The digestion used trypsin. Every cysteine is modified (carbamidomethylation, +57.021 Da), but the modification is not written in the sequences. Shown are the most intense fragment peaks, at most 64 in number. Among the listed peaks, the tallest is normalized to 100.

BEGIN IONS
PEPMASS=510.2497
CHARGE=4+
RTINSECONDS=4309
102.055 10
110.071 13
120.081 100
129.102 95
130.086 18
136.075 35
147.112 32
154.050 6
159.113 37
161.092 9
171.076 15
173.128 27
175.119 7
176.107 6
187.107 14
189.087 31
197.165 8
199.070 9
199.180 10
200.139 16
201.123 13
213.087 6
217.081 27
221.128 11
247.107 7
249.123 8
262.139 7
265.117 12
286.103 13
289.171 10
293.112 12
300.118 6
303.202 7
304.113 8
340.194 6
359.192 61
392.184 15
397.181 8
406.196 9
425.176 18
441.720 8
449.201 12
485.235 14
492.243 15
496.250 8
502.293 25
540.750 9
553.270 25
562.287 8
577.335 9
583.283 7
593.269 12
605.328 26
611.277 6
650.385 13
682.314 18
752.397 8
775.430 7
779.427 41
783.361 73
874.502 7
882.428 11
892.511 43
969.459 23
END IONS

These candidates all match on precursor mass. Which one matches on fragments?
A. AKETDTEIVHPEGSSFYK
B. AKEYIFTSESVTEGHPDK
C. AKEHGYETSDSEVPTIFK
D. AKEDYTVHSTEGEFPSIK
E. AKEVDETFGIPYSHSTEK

AKEYIFTSESVTEGHPDK, listed as B. Matches (b and y ions) = 2 for A, 17 for B, 3 for C, 2 for D and 2 for E.

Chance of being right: 99%
Marked peaks: y1 147.112 | y2 262.139 | y3 359.192 | y4 496.250 | y5 553.270 | y6 682.314 | y7 783.361 | y7^2+ 392.184 | y8 882.428 | y8^2+ 441.720 | y9 969.459 | y9^2+ 485.235 | y11^2+ 593.269 | b2 200.139 | b4 492.243 | b5 605.328 | b6 752.397 | y1-H2O 129.102 | y1-NH3 130.086 | y10-H2O^2+ 540.750 | a5 577.335 | int. SV-CO 159.113 | int. TS-CO 161.092 | int. TS-H2O 171.076 | int. VT-CO 173.128 | int. SV 187.107 | int. TS 189.087 | int. SE-H2O 199.070 | int. VT 201.123 | int. PD 213.087 | int. SE 217.081 | int. FT-CO 221.128 | int. FT 249.123 | int. EY-CO 265.117 | int. SES-H2O 286.103 | int. EY 293.112 | int. SES 304.113 | int. EYI 406.196 | int. TEGH 425.176 | imm(E) 102.055 | imm(H) 110.071 | imm(F) 120.081 | imm(Y) 136.075